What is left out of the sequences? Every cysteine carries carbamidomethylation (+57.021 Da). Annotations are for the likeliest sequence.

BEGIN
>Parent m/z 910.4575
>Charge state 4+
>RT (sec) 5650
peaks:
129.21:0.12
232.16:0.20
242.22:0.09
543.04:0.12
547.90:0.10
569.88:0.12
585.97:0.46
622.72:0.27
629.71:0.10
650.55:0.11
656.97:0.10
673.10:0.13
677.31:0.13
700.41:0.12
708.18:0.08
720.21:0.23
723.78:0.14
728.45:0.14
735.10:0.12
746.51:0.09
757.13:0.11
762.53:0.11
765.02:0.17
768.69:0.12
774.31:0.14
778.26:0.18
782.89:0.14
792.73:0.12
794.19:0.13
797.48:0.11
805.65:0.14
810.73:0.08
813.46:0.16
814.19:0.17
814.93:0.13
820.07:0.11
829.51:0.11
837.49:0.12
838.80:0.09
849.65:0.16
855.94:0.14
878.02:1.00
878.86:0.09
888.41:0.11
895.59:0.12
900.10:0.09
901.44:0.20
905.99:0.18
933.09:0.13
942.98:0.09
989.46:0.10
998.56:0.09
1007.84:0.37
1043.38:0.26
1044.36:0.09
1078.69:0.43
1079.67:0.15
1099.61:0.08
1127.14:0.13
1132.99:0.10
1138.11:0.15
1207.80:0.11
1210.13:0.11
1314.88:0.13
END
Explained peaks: no assignments
Possible identities: no peptide assigned

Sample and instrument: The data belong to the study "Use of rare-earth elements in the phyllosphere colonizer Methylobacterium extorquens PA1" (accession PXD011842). The analysed material came from Methylorubrum extorquens PA1. Sample conditions: strain: PA1; material: bacterial cells. Protein digestion was performed with trypsin. Instrument: Orbitrap Fusion; fragmentation: HCD. Expect fragment mass errors of up to 0.5 m/z.